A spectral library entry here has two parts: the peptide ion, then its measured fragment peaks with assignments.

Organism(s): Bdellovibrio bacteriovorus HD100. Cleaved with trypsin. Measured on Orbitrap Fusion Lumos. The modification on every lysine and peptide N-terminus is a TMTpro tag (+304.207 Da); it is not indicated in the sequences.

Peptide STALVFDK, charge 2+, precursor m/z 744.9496
Mz=226.825 int=59
Mz=230.170 int=18
Mz=232.140 int=18
Mz=233.180 int=6
Mz=305.214 int=23 ann=cleaved tag
Mz=323.225 int=15
Mz=388.288 int=10
Mz=390.303 int=18
Mz=392.247 int=9 ann=b1
Mz=404.282 int=5
Mz=418.298 int=31
Mz=451.282 int=5
Mz=451.319 int=38 ann=y1
Mz=493.294 int=5 ann=b2
Mz=517.368 int=24
Mz=522.357 int=7
Mz=559.309 int=5
Mz=564.331 int=10 ann=b3
Mz=566.347 int=5 ann=y2
Mz=596.374 int=7
Mz=603.415 int=12
Mz=631.409 int=100
Mz=674.354 int=21
Mz=677.413 int=17 ann=b4
Mz=712.904 int=8
Mz=713.413 int=16 ann=y3
Mz=716.502 int=23
Mz=723.886 int=19
Mz=732.495 int=12
Mz=776.486 int=14 ann=b5
Mz=812.483 int=5 ann=y4
Mz=886.532 int=7
Mz=923.551 int=9 ann=b6
Mz=956.011 int=5
Mz=1036.548 int=7
Mz=1038.572 int=31 ann=b7
Mz=1155.864 int=5
Mz=1327.754 int=25
Mz=1331.766 int=18
Mz=1333.762 int=16
Confidence: 0.99

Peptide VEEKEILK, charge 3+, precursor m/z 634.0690
Mz=226.817 int=19
Mz=230.170 int=22
Mz=233.180 int=9
Mz=305.213 int=16 ann=cleaved tag
Mz=351.180 int=23
Mz=376.286 int=7 ann=a1
Mz=388.288 int=7
Mz=393.724 int=15
Mz=404.282 int=19 ann=b1
Mz=407.721 int=17
Mz=436.230 int=6
Mz=448.738 int=8
Mz=449.240 int=66
Mz=451.319 int=33 ann=y1
Mz=458.246 int=16
Mz=470.761 int=9
Mz=484.758 int=31
Mz=493.764 int=19
Mz=533.325 int=13 ann=b2
Mz=542.290 int=7
Mz=564.403 int=20 ann=y2
Mz=601.857 int=8
Mz=612.360 int=22 ann=b5++
Mz=619.920 int=8 ann=y5++
Mz=662.366 int=12 ann=b3
Mz=668.900 int=19 ann=b6++
Mz=677.486 int=11 ann=y3
Mz=725.440 int=15 ann=b7++
Mz=748.960 int=14 ann=y7++
Mz=798.496 int=13
Mz=836.016 int=11
Mz=870.030 int=92
Mz=872.035 int=100
Mz=986.524 int=6
Mz=1336.782 int=6 ann=b6
Mz=1577.918 int=33
Mz=1581.919 int=12
Mz=1585.936 int=42
Mz=1589.953 int=27
Mz=1591.948 int=14
Confidence: 0.99

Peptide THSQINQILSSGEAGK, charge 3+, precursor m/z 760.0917
Mz=226.818 int=5
Mz=243.108 int=4 ann=int(NQ)
Mz=315.679 int=2 ann=b3++
Mz=324.193 int=3
Mz=356.192 int=5 ann=int(QIN)
Mz=365.712 int=5
Mz=370.704 int=12 ann=b4-H2O++
Mz=379.709 int=29 ann=b4++
Mz=406.262 int=4 ann=b1
Mz=422.254 int=10
Mz=436.251 int=21 ann=b5++
Mz=451.319 int=8 ann=y1
Mz=479.275 int=4
Mz=484.267 int=2 ann=b6-H2O++
Mz=492.776 int=4
Mz=493.272 int=42 ann=b6++
Mz=501.786 int=34
Mz=508.341 int=25 ann=y2
Mz=543.306 int=18
Mz=548.789 int=19 ann=b7-NH3++
Mz=557.301 int=100 ann=b7++
Mz=579.378 int=21 ann=y3
Mz=591.333 int=9
Mz=599.846 int=10
Mz=604.836 int=3 ann=b8-H2O++
Mz=605.331 int=7 ann=b8-NH3++
Mz=613.843 int=32 ann=b8++
Mz=630.352 int=6 ann=b3
Mz=670.385 int=6 ann=b9++
Mz=704.896 int=4 ann=b10-H2O++
Mz=708.421 int=6 ann=y4
Mz=758.410 int=12 ann=b4
Mz=765.441 int=18 ann=y5
Mz=852.474 int=15 ann=y6
Mz=871.495 int=10 ann=b5
Mz=939.505 int=27 ann=y7
Mz=985.537 int=7 ann=b6
Mz=1052.589 int=16 ann=y8
Mz=1113.594 int=6 ann=b7
Mz=1165.669 int=4 ann=y9
Confidence: 0.99